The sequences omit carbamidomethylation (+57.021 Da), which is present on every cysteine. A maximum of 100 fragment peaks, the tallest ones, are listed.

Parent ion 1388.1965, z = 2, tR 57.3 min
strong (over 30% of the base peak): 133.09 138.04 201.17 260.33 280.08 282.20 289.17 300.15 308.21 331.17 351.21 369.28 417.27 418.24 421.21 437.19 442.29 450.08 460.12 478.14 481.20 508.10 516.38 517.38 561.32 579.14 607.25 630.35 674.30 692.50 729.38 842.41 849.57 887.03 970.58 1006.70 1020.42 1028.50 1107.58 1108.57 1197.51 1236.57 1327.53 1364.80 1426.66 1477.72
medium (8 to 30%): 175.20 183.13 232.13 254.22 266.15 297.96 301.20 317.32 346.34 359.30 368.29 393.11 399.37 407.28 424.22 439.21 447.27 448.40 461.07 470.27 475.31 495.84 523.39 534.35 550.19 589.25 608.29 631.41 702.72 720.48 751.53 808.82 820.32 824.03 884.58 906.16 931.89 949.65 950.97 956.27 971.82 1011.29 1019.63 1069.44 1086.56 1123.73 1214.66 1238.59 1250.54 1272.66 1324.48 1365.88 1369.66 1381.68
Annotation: 175.20 is y1 +R, 232.13 is y2 +G, 289.17 is y3 +G, 418.24 is y4 +E, 517.38 is y5 +V, 630.35 is y6 +L, 729.38 is y7 +V, 842.41 is y8 +I, 970.58 is y9 +Q, 1107.58 is y10 +H, 1236.57 is y11 +E, 1364.80 is y12 +Q, 1477.72 is y13 +L, 887.03 is y16++ +GHT, 1028.50 is y19++ +PGE, 1238.59 is y22++ +CFI, 201.17 is b2 +EA, 300.15 is b3 +V, 460.12 is b4 +C, 607.25 is b5 +F, 720.48 is b6 +I, 1197.51 is b11, 1272.66 is b23++, 183.13 is b2-H2O, 282.20 is b3-H2O, 589.25 is b5-H2O, 461.07 is b4 iso1, 608.29 is b5 iso1, 631.41 is y6 iso1, 1108.57 is y10 iso1, 1365.88 is y12 iso1
Best match: EAVCFIPGEGHTLQEHQIVLVEGGR
Certainty: very high, 99%
Other contenders: none
Mods: only the fixed ones; Elemental formula: C121H191N35O38S; Precursor error: -0.9 ppm; Matched intensity: 40%; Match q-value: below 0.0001; Protein match: Small ribosomal subunit protein uS12m (MRPS12, O15235); Residues: 90-114

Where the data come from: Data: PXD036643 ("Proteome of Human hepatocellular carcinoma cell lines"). The sample was taken from Homo sapiens. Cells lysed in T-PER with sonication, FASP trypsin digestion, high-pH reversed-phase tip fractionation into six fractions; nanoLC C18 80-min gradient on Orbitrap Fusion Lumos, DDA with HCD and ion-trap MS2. Sample conditions: run type: fraction series; strain: HCCLM3; material: cultured cells; health: hepatocellular carcinoma; medium: DMEM with 10% fetal bovine serum; extract: whole-cell lysate tryptic peptides, high-pH reversed-phase fractionated; fraction: 4. enzyme=trypsin. The experiment used HCD for fragmentation. Expect fragment mass errors of up to 0.5 m/z.